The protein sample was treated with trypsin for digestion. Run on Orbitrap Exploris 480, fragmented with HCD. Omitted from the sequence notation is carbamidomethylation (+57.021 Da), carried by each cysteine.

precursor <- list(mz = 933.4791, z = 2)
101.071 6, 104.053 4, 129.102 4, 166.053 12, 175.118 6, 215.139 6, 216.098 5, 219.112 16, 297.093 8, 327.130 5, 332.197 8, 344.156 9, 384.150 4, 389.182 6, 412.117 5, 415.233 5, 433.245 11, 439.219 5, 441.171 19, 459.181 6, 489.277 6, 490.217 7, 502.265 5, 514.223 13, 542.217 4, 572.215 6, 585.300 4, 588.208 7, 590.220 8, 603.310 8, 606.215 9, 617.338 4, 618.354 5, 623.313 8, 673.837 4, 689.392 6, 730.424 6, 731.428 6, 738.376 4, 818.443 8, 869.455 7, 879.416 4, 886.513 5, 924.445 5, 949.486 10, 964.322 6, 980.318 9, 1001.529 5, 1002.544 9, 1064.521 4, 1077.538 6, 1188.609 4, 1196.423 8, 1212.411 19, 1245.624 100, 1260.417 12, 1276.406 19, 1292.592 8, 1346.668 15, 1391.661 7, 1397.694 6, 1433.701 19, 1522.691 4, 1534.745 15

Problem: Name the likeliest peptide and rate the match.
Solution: FAITSTPAQMEATSALAR (0.99)

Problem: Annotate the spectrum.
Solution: imm Q 101.071; imm M 104.053; y1 175.118; int(IT) 215.139; b2 219.112; b3 332.197; b4-18 415.233; b4 433.245; b5-18 502.265; b6-18 603.310; y6 618.354; y12^2 623.313; y13^2 673.837; y7 689.392; y8 818.443; y9 949.486; y10 1077.538; y12 1245.624; y13 1346.668; y14 1433.701; y15 1534.745
Probably co-isolated: TNQMVNNYYWLYEK, 2+, precursor 933.42. Ions: b2 216.098; b3 344.156; y3 439.219; y5 738.376; y9 1292.592; y10 1391.661; y11 1522.691